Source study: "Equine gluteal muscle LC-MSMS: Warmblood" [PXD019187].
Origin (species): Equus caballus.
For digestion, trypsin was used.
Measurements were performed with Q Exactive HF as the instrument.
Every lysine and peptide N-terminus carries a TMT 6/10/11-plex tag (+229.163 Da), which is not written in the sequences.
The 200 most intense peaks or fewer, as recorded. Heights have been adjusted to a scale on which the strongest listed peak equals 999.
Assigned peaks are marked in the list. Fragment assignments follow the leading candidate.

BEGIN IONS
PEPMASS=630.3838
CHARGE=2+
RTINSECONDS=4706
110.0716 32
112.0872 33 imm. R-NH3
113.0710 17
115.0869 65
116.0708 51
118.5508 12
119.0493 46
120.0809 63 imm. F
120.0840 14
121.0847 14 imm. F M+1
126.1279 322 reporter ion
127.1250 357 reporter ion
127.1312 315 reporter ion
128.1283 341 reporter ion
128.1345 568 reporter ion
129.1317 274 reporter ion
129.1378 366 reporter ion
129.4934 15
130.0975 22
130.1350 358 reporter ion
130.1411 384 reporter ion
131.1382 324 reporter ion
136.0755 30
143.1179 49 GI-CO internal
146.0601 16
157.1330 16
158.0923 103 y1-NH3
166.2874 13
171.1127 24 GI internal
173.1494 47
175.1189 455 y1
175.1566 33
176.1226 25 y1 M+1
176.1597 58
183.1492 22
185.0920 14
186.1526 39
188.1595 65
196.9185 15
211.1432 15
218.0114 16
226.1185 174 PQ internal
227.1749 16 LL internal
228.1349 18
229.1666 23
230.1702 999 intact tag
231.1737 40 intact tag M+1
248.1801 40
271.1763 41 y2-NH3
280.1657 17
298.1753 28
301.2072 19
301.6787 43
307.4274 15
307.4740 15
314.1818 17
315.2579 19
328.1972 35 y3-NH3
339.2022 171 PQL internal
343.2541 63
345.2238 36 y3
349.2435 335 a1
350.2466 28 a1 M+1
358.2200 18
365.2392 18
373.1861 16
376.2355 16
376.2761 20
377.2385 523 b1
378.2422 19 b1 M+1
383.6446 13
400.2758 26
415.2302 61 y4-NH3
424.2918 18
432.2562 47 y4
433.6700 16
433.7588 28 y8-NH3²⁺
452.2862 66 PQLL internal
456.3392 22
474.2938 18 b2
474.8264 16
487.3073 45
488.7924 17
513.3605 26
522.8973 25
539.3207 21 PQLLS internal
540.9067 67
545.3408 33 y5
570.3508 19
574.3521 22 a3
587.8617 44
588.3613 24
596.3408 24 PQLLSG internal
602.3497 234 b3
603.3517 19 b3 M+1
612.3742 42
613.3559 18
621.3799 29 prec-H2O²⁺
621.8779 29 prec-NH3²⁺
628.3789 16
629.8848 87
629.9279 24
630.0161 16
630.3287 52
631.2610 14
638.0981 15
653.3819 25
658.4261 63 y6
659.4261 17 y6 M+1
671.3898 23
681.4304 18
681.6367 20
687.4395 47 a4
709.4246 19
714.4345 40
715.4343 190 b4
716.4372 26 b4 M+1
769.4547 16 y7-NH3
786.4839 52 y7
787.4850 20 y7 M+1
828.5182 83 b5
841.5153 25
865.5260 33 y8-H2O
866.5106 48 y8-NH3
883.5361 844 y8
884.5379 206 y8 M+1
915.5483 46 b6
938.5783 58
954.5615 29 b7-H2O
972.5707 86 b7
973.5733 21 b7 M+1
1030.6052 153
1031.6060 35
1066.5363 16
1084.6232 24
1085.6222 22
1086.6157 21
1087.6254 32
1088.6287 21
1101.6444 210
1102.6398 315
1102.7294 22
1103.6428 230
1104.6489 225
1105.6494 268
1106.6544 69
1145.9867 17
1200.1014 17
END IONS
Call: FPQLLSGIR
Posterior probability: 99%
Close rivals: none close
Mods: only the fixed ones | Chemical formula: C56[13C]4H99N14[15N]O14 | Mass error: -5.6 ppm | Explained intensity: 72% | Backbone bonds with an ion: 8 of 8 | Protein match: adenosylhomocysteinase (LOC100069299, A0A3Q2HUY8) | Order taken from the database: none